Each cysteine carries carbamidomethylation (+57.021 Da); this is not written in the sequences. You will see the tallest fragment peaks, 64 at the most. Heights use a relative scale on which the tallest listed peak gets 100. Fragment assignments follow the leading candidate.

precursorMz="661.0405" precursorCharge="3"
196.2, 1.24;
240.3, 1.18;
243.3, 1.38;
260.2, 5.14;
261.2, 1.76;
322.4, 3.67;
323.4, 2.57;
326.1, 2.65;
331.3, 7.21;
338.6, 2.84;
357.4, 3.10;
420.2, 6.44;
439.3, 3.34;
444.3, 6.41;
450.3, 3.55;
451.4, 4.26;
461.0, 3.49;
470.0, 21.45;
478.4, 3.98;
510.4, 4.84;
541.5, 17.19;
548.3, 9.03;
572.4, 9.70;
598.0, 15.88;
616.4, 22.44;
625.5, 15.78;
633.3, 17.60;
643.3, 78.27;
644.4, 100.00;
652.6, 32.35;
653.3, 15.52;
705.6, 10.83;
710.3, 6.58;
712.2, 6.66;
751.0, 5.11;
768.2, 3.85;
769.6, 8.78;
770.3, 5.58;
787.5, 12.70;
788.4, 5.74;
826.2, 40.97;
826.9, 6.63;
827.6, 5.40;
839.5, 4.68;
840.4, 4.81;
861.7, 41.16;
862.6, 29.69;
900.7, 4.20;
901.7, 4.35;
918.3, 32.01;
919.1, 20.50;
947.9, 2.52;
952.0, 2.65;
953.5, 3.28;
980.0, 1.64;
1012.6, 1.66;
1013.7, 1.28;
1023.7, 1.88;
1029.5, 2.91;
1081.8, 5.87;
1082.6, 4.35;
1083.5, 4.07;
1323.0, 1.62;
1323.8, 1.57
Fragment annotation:
mz,ion
260.2,y2
331.3,y3
420.2,b7^2
444.3,y4
541.5,b9^2
572.4,y5
598.0,b10^2
653.3,b11-H2O^2 or b11-NH3^2
705.6,b12^2
710.3,b6
769.6,b13^2
787.5,y7
788.4,y7+i
826.2,b14^2
839.5,b7
861.7,b15^2
900.7,y8
918.3,b16^2
1029.5,y9
1081.8,b9
1082.6,b9+i
Possible identities: {"(+27.99)-RNVQALEIELQSQLALK": 0.85}
Backbone bonds with an ion: 10 of 16
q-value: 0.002
From protein: Keratin, type I cytoskeletal 10 (KRT10, P13645)
Protein positions: 370-386
Taxon: Homo sapiens
Neutral mass: 1980.100 Da

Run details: The sample derives from Arabidopsis thaliana. Digest: trypsin. These spectra were measured on LTQ Orbitrap Velos. MS2 resolution: low (0.5 m/z tolerance).